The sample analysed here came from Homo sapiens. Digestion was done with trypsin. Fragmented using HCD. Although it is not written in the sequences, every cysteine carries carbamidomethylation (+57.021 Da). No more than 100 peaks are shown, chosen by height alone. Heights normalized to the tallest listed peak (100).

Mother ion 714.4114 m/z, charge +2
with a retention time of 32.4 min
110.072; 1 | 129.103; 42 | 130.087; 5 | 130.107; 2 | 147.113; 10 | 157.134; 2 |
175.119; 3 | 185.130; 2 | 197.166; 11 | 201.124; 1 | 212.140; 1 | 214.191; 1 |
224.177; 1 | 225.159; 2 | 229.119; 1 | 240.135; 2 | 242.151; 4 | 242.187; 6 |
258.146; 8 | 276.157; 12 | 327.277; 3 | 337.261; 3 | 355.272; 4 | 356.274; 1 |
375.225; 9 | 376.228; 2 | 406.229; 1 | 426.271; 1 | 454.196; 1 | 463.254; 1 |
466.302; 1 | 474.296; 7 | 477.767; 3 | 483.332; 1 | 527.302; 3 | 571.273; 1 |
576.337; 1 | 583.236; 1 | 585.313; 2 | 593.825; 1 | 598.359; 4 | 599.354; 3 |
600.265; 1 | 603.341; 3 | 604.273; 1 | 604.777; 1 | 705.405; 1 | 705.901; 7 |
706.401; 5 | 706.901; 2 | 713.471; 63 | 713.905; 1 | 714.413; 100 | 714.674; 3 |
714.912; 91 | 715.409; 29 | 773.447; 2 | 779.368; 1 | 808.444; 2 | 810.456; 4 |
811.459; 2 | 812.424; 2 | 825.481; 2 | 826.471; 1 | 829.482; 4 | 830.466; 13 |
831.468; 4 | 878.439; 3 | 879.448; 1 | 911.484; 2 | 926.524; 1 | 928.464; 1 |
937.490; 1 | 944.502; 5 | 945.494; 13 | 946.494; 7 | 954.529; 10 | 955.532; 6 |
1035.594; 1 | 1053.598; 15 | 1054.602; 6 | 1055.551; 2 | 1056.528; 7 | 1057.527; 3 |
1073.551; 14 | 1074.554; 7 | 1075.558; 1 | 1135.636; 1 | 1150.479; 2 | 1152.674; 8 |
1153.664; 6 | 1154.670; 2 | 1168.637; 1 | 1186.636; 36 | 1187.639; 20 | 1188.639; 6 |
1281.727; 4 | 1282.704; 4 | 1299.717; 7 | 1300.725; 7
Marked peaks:
- y1-H2O, 129.103
- y1-NH3, 130.087
- y1-H2O 13C, 130.107
- y1, 147.113
- internal Q[+0.9840]V-CO, 201.124
- a2, 214.191
- b2-H2O, 224.177
- b2-NH3, 225.159
- internal Q[+0.9840]V, 229.119
- internal LQ, 242.151
- b2, 242.187
- y2-H2O, 258.146
- y2, 276.157
- a3, 327.277
- b3-H2O, 337.261
- b3, 355.272
- b3 13C, 356.274
- y3, 375.225
- y3 13C, 376.228
- b4-NH3, 466.302
- y4, 474.296
- b9(2+), 477.767
- b4, 483.332
- b10(2+), 527.302
- y11-NH3(2+), 585.313
- y11(2+), 593.825
- b5, 598.359
- y5, 603.341
- p-H2O(2+), 705.405
- p-NH3(2+), 705.901
- p-NH3(2+) 13C, 706.401
- p-NH3(2+) 13C2, 706.901
- p(2+), 714.413
- p(2+) 13C, 714.912
- p(2+) 13C2, 715.409
- y7, 773.447
- b8, 825.481
- y8, 830.466
- y8 13C, 831.468
- y9-NH3, 928.464
- y9, 945.494
- y9 13C, 946.494
- b9, 954.529
- b9 13C, 955.532
- b10-H2O, 1035.594
- b10, 1053.598
- b10 13C, 1054.602
- y10-H2O, 1055.551
- y10-NH3, 1056.528
- y10-NH3 13C, 1057.527
- y10, 1073.551
- y10 13C, 1074.554
- y10 13C2, 1075.558
- b11-NH3, 1135.636
- b11, 1152.674
- y11-H2O, 1168.637
- y11, 1186.636
- y11 13C, 1187.639
- y11 13C2, 1188.639
- y12-NH3, 1282.704
- y12, 1299.717
- y12 13C, 1300.725
ID: KILQDGGLQ[+0.9840]VVEK, probability 99%
PTMs: deamidation on Q9
Molecular formula: C63H110N16O21
Mass error: +3.6 ppm
From protein: D-3-phosphoglycerate dehydrogenase (PHGDH, O43175)
Residues: 21-33
Species: Homo sapiens
Measured neutral mass: 1426.808 Da
Residues the ladder does not order: G7-L8